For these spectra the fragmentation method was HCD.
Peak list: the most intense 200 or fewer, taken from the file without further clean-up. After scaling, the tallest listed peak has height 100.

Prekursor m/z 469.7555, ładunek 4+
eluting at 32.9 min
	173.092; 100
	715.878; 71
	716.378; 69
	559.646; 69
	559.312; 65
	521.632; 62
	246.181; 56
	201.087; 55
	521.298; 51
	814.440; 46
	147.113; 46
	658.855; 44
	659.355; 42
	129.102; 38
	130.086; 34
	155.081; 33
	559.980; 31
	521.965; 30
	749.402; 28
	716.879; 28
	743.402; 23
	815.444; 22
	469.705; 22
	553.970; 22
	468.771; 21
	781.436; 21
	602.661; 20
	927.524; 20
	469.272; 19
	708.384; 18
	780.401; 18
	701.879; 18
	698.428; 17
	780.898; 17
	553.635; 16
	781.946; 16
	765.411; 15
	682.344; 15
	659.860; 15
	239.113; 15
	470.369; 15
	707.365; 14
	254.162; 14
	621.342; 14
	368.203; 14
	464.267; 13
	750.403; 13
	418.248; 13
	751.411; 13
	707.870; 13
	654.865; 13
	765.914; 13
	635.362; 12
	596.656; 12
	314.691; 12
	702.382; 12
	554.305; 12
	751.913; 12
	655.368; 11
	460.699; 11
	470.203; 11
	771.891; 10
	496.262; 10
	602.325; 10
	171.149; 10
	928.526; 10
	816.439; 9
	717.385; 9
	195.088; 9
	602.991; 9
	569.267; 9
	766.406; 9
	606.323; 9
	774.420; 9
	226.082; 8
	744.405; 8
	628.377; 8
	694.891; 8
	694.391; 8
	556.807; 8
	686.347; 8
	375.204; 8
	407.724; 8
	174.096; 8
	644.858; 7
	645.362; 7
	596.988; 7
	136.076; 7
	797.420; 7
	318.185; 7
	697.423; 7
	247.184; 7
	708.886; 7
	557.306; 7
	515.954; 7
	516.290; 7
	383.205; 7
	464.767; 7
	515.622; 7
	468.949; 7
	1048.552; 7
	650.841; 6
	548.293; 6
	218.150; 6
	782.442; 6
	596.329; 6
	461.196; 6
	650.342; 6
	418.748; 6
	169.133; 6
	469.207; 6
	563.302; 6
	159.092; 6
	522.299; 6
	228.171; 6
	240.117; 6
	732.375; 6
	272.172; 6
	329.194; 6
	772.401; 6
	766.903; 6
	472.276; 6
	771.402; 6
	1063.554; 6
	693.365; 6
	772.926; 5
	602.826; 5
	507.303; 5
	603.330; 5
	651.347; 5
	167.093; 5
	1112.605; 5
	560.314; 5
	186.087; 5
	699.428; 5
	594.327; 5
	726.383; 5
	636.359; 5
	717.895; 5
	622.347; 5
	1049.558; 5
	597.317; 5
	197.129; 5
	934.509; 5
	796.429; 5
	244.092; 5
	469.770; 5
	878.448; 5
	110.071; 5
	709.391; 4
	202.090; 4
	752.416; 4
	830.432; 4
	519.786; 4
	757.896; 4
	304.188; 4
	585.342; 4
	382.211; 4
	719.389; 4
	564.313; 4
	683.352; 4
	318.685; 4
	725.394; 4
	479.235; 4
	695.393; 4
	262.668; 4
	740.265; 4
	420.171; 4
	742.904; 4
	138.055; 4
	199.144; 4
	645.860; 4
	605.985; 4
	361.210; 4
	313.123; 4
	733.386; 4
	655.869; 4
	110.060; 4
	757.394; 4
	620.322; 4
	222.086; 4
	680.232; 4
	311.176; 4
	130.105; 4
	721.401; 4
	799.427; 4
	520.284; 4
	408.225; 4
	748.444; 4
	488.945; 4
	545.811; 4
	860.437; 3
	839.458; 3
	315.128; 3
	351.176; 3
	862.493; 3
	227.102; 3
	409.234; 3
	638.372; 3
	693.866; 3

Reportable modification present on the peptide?
No.

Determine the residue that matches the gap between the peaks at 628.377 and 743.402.
The separation is 115.025, consistent with aspartate (D) at residue mass 115.027.

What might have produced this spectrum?
AENPRPVGQLADRPEVK [confident, 99%]

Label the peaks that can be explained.
y1: 147.11
y2: 246.18
y4: 472.28
y5: 628.38
y5++: 314.69
y6: 743.40
y7: 814.44
y7++: 407.72
y8: 927.52
y8++: 464.27
y10: 1112.61
y10++: 556.81
y12++: 654.87
y13+++: 488.95
y14++: 781.44
y14+++: 521.30
y15+++: 559.31
y16+++: 602.33
b2: 201.09
b3: 315.13
y1-H2O: 129.10
y1-NH3: 130.09
y2-H2O: 228.17
y6-H2O: 725.39
y6-NH3: 726.38
y7-H2O: 796.43
y7-NH3: 797.42
y9-NH3++: 519.79
y10-NH3++: 548.29
y14-NH3++: 772.93
a2: 173.09
int PV-CO: 169.13
int GQ: 186.09
int PV: 197.13
int EN-H2O: 226.08
int PE: 227.10
int EN: 244.09
int PR: 254.16
int NPR: 368.20
int PVGQ: 382.21
int RPE: 383.21
int PRPVG: 507.30
int PRPVGQ: 635.36
y1-H2O isotope: 130.11
a2 isotope: 174.10
b2 isotope: 202.09
y2 isotope: 247.18
y7++ isotope: 408.23
y8++ isotope: 464.77
y9-NH3++ isotope: 520.28
y14+++ isotope: 521.63
y14+++ 2nd isotope: 521.97
y14+++ 3rd isotope: 522.30
y10++ isotope: 557.31
y15+++ isotope: 559.65
y15+++ 2nd isotope: 559.98
y15+++ 3rd isotope: 560.31
y16+++ isotope: 602.66
y16+++ 2nd isotope: 602.99
y16+++ 3rd isotope: 603.33
y12++ isotope: 655.37
y12++ 2nd isotope: 655.87
y6 isotope: 744.41
y7 isotope: 815.44
y8 isotope: 928.53